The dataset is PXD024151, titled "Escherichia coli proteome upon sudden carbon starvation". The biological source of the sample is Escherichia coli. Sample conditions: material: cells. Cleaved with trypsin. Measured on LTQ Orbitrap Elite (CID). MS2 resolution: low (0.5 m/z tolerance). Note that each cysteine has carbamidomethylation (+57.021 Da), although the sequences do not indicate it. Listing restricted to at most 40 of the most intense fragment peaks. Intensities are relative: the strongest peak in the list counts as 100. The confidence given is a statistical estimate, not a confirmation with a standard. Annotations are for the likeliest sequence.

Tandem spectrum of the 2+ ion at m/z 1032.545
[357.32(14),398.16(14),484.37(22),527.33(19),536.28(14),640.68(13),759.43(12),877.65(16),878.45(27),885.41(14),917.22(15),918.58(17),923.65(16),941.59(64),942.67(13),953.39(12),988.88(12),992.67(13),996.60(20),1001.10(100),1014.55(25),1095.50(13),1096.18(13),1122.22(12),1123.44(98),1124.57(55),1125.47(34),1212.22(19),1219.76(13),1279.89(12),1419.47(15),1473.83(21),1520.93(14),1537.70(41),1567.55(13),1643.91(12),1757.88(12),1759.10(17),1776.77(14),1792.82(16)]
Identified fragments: 527.33 y4 | 640.68 y5 | 941.59 y8 | 357.32 b3 | 953.39 b11 | 1123.44 b13 | 1537.70 b17 | 923.65 y8-H2O | 878.45 b10-H2O | 992.67 b12-H2O | 1520.93 b17-NH3 | 942.67 y8 isotope | 1124.57 b13 isotope
Likeliest peptide: RAEAAPAATGGGIPGM(ox)LPWPK, highly likely, 90%
Calculated monoisotopic mass: 2063.0622 Da | Matched intensity: 44% | Cleavages seen: 5 of 20 | From protein: Dihydrolipoyllysine-residue acetyltransferase component of pyruvate dehydrogenase complex (aceF, P06959) | Location: 371-391 | Protein's organism: Escherichia coli | Neutral mass: 2063.075 Da | Residues whose order the peaks leave open: R1-E3, A4-G11, G12-I13, P14-M16, P18-K21